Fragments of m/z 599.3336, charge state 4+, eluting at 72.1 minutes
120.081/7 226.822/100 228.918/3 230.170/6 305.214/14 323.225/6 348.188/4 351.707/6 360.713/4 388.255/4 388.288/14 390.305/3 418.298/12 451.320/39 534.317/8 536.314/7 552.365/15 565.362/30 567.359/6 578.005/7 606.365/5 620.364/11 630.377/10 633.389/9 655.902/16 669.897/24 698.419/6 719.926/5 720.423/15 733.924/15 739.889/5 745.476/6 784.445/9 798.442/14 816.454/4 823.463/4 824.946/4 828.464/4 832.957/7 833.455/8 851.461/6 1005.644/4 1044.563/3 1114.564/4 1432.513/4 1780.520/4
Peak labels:
- y1, 451.320
- y2, 565.362
- b1, 418.298
- b3, 630.377
- b4, 816.454
- b6++, 536.314
- b8++, 620.364
- b9++, 669.897
- b10++, 733.924
- b11++, 798.442
- y3-NH3++, 348.188
- b12-H2O++, 832.957
- b12-NH3++, 833.455
- a1, 390.305
- intact tag, 305.214
Putative peptide: (+304.21)-LPDWVRPAVQESM(+15.99)NK(+304.21) (0.99)
Modifications: a TMTpro tag on the N-terminus, oxidation on M13 and a TMTpro tag on K15
Chemical formula: C94[13C]14H174N24[15N]4O30S
Calculated monoisotopic mass: 2393.3022 Da
Error: +1.3 ppm
Matched intensity: 40%
Cleavages seen: 10 of 14
Species: Bdellovibrio bacteriovorus
Precursor neutral mass: 2393.305 Da
Order not fixed by the main ion series: P2-D3, V5-R6, P7-A8, S12-M13

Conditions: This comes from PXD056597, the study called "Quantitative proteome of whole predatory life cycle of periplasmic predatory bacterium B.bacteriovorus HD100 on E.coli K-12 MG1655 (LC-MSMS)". The sample is from Bdellovibrio bacteriovorus HD100. Enzymatic digestion was performed using trypsin. The experiment used Orbitrap Fusion Lumos as its mass spectrometer.